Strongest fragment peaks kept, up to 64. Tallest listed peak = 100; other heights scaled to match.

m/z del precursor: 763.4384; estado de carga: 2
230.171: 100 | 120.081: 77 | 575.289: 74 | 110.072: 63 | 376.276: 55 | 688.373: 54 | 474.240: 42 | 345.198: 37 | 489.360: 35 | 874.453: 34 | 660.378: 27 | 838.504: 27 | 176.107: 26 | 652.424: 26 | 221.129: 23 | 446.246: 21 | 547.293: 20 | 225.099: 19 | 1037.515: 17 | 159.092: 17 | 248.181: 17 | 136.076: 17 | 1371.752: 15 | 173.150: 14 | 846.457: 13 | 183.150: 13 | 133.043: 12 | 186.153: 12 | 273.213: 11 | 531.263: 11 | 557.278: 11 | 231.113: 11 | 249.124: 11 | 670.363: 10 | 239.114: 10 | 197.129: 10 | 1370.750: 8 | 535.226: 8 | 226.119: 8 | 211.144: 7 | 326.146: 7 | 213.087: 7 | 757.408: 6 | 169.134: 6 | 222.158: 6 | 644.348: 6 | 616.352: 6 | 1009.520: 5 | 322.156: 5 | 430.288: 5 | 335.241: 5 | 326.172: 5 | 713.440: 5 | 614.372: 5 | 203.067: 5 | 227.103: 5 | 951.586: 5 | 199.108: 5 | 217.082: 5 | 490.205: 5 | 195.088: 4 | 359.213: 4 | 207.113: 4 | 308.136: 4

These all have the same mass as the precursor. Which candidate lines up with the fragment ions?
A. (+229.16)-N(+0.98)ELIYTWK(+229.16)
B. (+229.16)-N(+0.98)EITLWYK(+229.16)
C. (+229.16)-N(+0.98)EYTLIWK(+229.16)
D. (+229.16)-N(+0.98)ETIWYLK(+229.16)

D fits best. Number of matched b and y ions: 3 for A, 5 for B, 3 for C and 11 for D.

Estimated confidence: 99%
Fragment annotation:
230.171 → tag ion
575.289 → b3
376.276 → y1
688.373 → b4
474.240 → b2
345.198 → b1
489.360 → y2
874.453 → b5
660.378 → a4
838.504 → y4
652.424 → y3
446.246 → a2
547.293 → a3
1037.515 → b6
159.092 → immonium W
136.076 → immonium Y
846.457 → a5
557.278 → b3-H2O
670.363 → b4-H2O
1009.520 → a6
951.586 → y5